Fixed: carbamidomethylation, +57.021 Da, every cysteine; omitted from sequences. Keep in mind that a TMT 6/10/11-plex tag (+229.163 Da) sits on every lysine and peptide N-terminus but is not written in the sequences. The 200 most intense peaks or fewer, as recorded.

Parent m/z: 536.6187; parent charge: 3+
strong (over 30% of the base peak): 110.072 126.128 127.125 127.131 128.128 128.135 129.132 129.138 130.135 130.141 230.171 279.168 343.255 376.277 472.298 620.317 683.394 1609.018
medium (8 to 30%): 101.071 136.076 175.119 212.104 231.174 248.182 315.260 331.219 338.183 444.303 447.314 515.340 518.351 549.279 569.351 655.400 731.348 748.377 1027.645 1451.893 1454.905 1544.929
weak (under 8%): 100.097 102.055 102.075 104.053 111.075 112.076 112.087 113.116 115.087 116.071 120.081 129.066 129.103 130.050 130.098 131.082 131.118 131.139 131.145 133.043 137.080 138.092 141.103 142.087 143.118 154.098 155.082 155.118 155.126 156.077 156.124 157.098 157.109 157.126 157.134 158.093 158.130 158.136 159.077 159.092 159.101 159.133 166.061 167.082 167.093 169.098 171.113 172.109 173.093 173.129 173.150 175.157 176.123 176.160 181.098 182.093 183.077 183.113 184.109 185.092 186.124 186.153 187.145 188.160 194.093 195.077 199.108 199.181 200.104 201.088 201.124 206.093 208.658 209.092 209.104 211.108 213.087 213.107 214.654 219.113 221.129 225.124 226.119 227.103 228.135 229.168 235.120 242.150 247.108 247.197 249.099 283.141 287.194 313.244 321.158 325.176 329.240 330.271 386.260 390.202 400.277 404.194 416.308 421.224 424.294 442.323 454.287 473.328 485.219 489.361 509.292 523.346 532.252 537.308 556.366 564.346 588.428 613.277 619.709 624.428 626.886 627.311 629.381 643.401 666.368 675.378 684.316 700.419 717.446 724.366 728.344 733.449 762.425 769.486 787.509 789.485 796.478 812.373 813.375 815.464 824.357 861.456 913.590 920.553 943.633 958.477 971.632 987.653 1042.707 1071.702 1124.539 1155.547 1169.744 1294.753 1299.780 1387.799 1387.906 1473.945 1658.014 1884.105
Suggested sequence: LEPNLQAQM(+15.99)YR
Assignment confidence: very high
Formula: C67[13C]4H115N18[15N]O21S
Explained intensity: 65%
Cleavages seen: 10 of 10
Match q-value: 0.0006
Protein: AP-2 complex subunit alpha-2 (AP2A2, O94973)
Residues: 907-917
Residues whose order the peaks leave open: none
Peak annotations:
- 175.119: y(1)
- 338.183: y(2)
- 485.219: y(3)
- 613.277: y(4)
- 684.316: y(5)
- 812.373: y(6)
- 343.255: b(1)
- 472.298: b(2)
- 569.351: b(3)
- 683.394: b(4)
- 796.478: b(5)
- 157.109: y(1)-18
- 158.093: y(1)-17
- 321.158: y(2)-17
- 549.279: y(4)-64
- 620.317: y(5)-64
- 748.377: y(6)-64
- 861.456: y(7)-64
- 454.287: b(2)-18
- 666.368: b(4)-17
- 315.260: a(1)
- 444.303: a(2)
- 655.400: a(4)
- 101.071: imm(Q)
- 102.055: imm(E)
- 104.053: imm(M)
- 112.087: imm(R-17)
- 136.076: imm(Y)
- 230.171: whole tag
- 126.128: reporter ion
- 127.125: reporter ion
- 127.131: reporter ion
- 128.128: reporter ion
- 128.135: reporter ion
- 129.132: reporter ion
- 129.138: reporter ion
- 130.135: reporter ion
- 130.141: reporter ion
- 131.139: reporter ion
- 131.145: reporter ion
- 102.075: imm(Q) isotope
- 137.080: imm(Y) isotope
- 176.123: y(1) isotope
- 231.174: whole tag isotope
- 813.375: y(6) isotope

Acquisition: Species: Homo sapiens. Sample conditions: strain: iPSC line with NKX2-1 GFP and SFTPC tdTomato reporters; material: iPSC-derived alveolar epithelial type 2 cells; genotype: doxycycline-inducible KRAS G12D in AAVS1; extract: whole proteome; tmt mix: doxycycline vs vehicle. The sample was digested using trypsin. The instrument used was Q Exactive HF-X. Charge deconvolution was applied to those fragments whose charge was readable.